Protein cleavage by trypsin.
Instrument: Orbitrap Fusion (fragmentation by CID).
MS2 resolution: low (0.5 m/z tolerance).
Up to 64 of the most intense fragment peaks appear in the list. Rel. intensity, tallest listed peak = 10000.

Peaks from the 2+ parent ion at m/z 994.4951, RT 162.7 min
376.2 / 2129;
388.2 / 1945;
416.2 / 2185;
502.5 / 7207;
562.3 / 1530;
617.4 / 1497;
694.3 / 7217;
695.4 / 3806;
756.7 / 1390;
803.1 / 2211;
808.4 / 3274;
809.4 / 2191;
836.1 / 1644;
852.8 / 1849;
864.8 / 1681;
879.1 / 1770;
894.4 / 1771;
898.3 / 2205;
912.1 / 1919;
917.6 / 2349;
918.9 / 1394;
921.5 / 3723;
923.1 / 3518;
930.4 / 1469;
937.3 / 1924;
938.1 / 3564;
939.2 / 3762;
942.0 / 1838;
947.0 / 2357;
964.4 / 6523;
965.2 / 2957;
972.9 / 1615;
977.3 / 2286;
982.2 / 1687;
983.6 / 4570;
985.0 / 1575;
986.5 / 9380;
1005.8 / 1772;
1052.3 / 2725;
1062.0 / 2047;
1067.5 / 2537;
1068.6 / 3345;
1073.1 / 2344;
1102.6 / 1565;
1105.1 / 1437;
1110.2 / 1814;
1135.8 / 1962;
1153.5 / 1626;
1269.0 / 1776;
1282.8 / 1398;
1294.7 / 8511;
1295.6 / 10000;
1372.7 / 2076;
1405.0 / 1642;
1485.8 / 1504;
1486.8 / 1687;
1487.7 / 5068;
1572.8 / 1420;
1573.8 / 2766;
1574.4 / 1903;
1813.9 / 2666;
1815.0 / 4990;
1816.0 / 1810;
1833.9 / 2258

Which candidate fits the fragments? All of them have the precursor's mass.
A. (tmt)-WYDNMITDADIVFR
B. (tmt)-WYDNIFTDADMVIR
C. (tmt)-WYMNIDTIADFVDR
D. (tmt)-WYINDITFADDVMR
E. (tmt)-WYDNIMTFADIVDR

(tmt)-WYDNIMTFADIVDR, choice E.

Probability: 99%
Fragment assignments: y5 617.4, y9 1067.5, y11 1294.7, y13 1572.8, b1 416.2, b3 694.3, b4 808.4, b5 921.5, b7 1153.5, b10 1486.8, b13 1813.9, b2-NH3 562.3, a1 388.2, parent-NH3++ 986.5, b3 M+1 695.4, b4 M+1 809.4